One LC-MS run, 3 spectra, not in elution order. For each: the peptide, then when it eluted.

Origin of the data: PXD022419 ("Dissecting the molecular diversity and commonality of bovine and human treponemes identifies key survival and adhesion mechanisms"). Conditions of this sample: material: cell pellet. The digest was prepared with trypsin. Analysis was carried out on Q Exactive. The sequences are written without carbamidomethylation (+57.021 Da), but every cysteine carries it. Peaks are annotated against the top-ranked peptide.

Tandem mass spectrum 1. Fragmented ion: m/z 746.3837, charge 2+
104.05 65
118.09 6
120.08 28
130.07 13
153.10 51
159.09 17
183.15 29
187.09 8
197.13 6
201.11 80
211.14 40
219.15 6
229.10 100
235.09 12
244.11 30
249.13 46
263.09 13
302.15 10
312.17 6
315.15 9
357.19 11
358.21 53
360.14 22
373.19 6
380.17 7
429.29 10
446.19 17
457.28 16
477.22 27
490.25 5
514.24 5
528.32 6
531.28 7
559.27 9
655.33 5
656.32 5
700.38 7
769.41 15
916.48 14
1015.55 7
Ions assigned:
m/z 104.05: imm. M
m/z 118.09: y1
m/z 120.08: imm. F
m/z 159.09: imm. W
m/z 244.11: b2
m/z 249.13: y2
m/z 302.15: GIM internal
m/z 357.19: b3
m/z 358.21: PIF internal
m/z 360.14: PMM internal
m/z 373.19: GIMA internal
m/z 380.17: y3
m/z 457.28: PIFV internal
m/z 477.22: y4
m/z 531.28: a5
m/z 559.27: b5
m/z 656.32: b6
m/z 769.41: b7
m/z 916.48: b8
m/z 1015.55: b9
First choice: WGIMAPIFVPMMV 99%
Elution time: 99.3 minutes

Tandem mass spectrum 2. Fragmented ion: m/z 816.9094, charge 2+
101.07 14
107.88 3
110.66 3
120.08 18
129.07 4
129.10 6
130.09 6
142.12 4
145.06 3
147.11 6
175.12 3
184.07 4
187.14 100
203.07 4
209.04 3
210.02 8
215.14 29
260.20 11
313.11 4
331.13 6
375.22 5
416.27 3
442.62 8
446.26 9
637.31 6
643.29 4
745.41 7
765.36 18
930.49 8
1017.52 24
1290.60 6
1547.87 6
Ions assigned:
m/z 101.07: AG-CO internal
m/z 129.07: AG internal
m/z 129.10: y1-H2O
m/z 130.09: y1-NH3
m/z 145.06: GS internal
m/z 147.11: y1
m/z 187.14: a2
m/z 203.07: SD internal
m/z 215.14: b2
m/z 260.20: y2
m/z 331.13: AGSD internal
m/z 375.22: y3
m/z 446.26: y4
m/z 637.31: y14-NH3²⁺
m/z 745.41: y7
m/z 930.49: y10
m/z 1017.52: y11
m/z 1290.60: y14
First choice: TIAGSDASGGAGLEADLK 99%
Elution time: 44.1 minutes

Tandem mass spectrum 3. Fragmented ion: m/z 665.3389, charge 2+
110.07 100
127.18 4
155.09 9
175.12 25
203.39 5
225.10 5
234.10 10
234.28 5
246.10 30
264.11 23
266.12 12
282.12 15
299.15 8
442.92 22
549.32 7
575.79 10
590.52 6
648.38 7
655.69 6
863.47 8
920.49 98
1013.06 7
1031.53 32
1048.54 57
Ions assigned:
m/z 110.07: imm. H
m/z 175.12: y1
m/z 225.10: SH internal
m/z 264.11: b3-H2O
m/z 266.12: HQ internal
m/z 282.12: b3
m/z 549.32: y4
m/z 648.38: y5
m/z 863.47: y7
m/z 920.49: y8
m/z 1031.53: y9-NH3
m/z 1048.54: y9
First choice: GSHQGSQVNLFR 99%
Elution time: 32.2 minutes